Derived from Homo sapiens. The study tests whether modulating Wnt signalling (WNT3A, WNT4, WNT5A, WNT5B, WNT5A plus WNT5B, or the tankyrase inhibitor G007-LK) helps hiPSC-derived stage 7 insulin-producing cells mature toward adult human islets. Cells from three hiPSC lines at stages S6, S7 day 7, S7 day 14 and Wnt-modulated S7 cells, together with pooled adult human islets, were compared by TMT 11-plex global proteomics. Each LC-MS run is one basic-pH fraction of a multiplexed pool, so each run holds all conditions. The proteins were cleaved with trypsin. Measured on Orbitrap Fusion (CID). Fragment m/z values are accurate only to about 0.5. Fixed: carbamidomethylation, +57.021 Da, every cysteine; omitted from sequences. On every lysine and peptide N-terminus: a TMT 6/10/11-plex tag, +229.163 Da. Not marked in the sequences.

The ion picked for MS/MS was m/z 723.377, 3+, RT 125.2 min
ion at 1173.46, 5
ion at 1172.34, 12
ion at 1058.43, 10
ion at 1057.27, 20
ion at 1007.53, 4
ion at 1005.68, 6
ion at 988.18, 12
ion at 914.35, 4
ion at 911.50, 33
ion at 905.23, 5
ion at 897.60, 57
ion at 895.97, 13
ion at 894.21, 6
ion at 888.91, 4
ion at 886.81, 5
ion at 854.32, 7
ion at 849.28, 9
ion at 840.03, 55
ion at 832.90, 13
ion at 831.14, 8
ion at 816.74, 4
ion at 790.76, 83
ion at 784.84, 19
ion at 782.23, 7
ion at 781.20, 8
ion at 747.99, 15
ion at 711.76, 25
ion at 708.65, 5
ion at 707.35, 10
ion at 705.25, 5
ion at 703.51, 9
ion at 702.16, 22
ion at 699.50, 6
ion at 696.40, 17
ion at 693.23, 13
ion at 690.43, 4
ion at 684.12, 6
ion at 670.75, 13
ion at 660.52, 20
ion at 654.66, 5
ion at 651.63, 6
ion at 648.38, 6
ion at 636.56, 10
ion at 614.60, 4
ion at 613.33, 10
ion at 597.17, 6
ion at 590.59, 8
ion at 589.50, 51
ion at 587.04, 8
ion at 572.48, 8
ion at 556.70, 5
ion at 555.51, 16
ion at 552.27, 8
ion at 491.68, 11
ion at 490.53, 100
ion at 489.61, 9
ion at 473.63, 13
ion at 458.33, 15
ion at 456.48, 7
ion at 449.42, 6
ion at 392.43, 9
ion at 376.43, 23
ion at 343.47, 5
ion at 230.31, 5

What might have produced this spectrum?
ILVDNLCDM(+15.99)EMVNK
Confidence in the match: secure, 98%

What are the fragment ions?
b1 (343.47), y1 (376.43), b2 (456.48), y2 (490.53), y2 iso1 (491.68), b3 (555.51), y3-17 (572.48), b8(2+) (587.04), y3 (589.50), y3 iso1 (590.59), y8(2+) (636.56), b9-18(2+) (651.63), b9(2+) (660.52), b4 (670.75), y9(2+) (693.23), y4-17 (703.51), b11(2+) (790.76), b12-18(2+) (831.14), b12(2+) (840.03), b6 (897.60)

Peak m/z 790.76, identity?
For m/z 790.76, the assignment is b11(2+): the first 11 residues (ILVDNLCDMEM), charge 2+.

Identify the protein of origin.
Protein phosphatase 1 regulatory subunit 12A (PPP1R12A, O14974), residues 250 to 263.

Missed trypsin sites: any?
No site was missed.

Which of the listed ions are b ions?
b1, b2, b3, b4, b6, b8, b9, b11 and b12.